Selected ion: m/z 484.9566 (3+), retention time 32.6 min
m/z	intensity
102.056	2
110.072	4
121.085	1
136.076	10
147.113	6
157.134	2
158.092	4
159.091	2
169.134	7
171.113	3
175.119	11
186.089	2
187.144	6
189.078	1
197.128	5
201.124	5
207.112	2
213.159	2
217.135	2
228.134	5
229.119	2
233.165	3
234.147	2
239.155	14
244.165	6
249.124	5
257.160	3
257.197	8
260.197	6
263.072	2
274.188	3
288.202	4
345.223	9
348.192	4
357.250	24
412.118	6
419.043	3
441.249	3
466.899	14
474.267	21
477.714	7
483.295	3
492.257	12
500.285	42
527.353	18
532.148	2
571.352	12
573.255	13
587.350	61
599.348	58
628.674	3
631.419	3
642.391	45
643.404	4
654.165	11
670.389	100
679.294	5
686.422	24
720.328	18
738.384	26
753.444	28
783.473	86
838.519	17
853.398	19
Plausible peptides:
1. RLTEVAPVIEAVR: very high
Calculated monoisotopic mass: 1451.8460 Da
Intensity explained: 58%
Bonds covered: 9 of 12
Protein: NADP-dependent oxidoreductase domain-containing protein (CHLRE_06g294450v5, A0A2K3DQI7)
Measured neutral mass: 1451.848 Da
Matched peaks:
175.119: y1
274.188: y2
345.223: y3
474.267: y4
587.350: y5
686.422: y6
783.473: y7
500.285: b4
599.348: b5
670.389: b6
158.092: y1-NH3
257.160: y2-NH3
642.391: a6
169.134: internal-PV-CO
171.113: internal-VA
197.128: internal-PV
201.124: internal-EV-CO
213.159: internal-VI
229.119: internal-EV
102.056: imm(E)

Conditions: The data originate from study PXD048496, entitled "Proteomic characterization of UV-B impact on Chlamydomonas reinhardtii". Sample from Chlamydomonas reinhardtii. The sample was digested using trypsin. Which instrument? Q Exactive HF.